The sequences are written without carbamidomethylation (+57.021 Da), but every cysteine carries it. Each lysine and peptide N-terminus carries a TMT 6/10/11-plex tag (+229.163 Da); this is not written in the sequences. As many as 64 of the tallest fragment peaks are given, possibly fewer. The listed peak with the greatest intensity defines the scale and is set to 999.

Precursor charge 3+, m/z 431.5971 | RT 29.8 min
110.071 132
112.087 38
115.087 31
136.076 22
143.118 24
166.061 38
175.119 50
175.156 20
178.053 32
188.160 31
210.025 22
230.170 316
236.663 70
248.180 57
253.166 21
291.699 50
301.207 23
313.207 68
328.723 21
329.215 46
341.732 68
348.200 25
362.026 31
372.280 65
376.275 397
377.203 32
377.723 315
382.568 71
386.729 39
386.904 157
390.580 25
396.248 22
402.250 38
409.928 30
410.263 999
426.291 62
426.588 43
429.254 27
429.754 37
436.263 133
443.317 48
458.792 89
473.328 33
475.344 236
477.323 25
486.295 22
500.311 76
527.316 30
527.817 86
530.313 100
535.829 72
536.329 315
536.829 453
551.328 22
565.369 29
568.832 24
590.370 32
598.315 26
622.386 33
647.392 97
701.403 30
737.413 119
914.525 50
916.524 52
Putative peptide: M(ox)LRGDVK
Confidence: very high
Modifications: oxidation on M1
Molecular formula: C50[13C]8H103N13[15N]2O15S
Calculated mass: 1291.7688 Da
Bond coverage: 6 of 6
Peak annotations: 410.263 = precursor-64(3+), 376.275 = y1, 230.170 = cleaved tag, 475.344 = y2, 647.392 = y4, 458.792 = y6(2+), 426.291 = b2-64, 402.250 = y5(2+), 112.087 = imm R-17, 377.203 = b1, 590.370 = y3

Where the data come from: Digestion protease: trypsin.